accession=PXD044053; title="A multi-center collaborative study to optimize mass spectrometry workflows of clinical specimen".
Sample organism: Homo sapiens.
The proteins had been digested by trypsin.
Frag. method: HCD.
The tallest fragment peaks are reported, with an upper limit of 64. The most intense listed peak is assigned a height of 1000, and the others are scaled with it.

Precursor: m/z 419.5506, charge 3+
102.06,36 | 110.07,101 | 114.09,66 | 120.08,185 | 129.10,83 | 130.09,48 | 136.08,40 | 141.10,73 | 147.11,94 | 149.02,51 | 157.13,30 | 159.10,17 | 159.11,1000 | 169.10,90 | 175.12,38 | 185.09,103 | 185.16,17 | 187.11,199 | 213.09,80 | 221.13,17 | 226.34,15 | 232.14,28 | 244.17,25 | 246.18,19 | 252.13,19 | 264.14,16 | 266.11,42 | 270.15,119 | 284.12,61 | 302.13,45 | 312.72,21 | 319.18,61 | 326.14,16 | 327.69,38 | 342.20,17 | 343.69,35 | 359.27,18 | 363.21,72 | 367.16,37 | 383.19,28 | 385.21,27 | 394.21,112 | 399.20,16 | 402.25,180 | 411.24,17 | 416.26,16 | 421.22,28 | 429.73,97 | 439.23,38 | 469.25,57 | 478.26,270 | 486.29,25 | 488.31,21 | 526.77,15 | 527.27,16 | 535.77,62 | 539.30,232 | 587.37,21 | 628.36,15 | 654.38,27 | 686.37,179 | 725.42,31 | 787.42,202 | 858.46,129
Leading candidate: SVDPATFHGLGR [99%]
Formula: C55H85N17O17
Calculated monoisotopic mass: 1255.6309 Da
Intensity explained: 76%
Bond coverage: 9 of 11
Protein's organism: Homo sapiens
Neutral mass: 1255.630 Da
Order not shown by the fragments: S1-V2, G9-L10
Ions assigned:
  159.11 a2+
  478.26 y9++
  539.30 y5+
  787.42 y7+
  187.11 b2+
  120.08 Imm-F
  402.25 y4+
  686.37 y6+
  858.46 y8+
  270.15 y5++
  394.21 y7++
  185.09 DP-CO internal
  110.07 Imm-H
  429.73 y8++
  169.10 b2-H2O+
  213.09 DP internal
  535.77 y10++
  319.18 y9+++
  284.12 b3-H2O+
  469.25 y9-H2O++
  302.13 b3+
  175.12 y1+
  343.69 y6++
  383.19 VDPA internal
  232.14 y2+
  421.22 y8-NH3++
  527.27 y10-H2O++ 13C
  526.77 y10-H2O++